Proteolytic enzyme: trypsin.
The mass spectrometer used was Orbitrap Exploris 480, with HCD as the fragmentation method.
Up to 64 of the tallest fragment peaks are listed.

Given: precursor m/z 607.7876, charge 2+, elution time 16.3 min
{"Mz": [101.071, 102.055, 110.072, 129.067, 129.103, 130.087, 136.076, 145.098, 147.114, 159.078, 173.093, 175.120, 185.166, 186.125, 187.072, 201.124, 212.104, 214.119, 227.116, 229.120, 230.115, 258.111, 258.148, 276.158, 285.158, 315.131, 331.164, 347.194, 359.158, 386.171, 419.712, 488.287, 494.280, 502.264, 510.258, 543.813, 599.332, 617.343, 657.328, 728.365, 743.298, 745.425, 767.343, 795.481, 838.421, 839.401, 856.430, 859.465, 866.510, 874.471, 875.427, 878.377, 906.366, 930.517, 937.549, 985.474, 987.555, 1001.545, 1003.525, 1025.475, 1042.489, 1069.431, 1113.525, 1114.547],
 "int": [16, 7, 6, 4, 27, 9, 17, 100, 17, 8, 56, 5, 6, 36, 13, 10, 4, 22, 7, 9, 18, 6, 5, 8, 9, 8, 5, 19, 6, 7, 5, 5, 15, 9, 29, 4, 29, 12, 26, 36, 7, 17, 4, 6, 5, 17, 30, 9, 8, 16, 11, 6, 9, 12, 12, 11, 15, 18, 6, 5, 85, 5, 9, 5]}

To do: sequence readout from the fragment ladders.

Precursor m/z = 607.7876, charge = 2+, neutral mass = 1213.561 Da.

The y ions, taken from the C-terminus, build up from water plus a proton (19.018):
y1 147.114: +128.096 = K
y2 276.158: +129.044 = E
y3 347.194: +71.036 = A
y4 510.258: +163.064 = Y
y5 657.328: +147.070 = F
y6 728.365: +71.037 = A
y7 856.430: +128.065 = Q
y8 985.474: +129.044 = E
y9 1042.489: +57.015 = G
y10 1113.525: +71.036 = A
Remaining mass between the last y ion and MH+: 101.04 = T

b series, reading in from the N-terminus, initial value a proton (1.007):
b2 173.093: +172.086 = maybe A + T; order not shown
b3 230.115: +57.022 = G
b4 359.158: +129.043 = E

The peptide in the match is TAGEQAFYAEK, at 1213.562 Da by calculation.

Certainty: 90%
Interpreted peaks: {"147.11": "y1", "276.16": "y2", "347.19": "y3", "510.26": "y4", "657.33": "y5", "728.37": "y6", "856.43": "y7", "985.47": "y8", "1042.49": "y9", "1113.53": "y10", "173.09": "b2", "230.12": "b3", "359.16": "b4", "129.10": "y1-18", "130.09": "y1-17", "258.15": "y2-18", "838.42": "y7-18", "839.40": "y7-17", "419.71": "y7-18^2", "212.10": "b3-18", "145.10": "a2", "331.16": "a4", "129.07": "AG internal", "159.08": "GE-28 internal", "187.07": "GE internal", "258.11": "EQ internal", "315.13": "GEQ internal", "386.17": "AGEQ internal", "101.07": "immonium Q", "102.06": "immonium E", "136.08": "immonium Y"}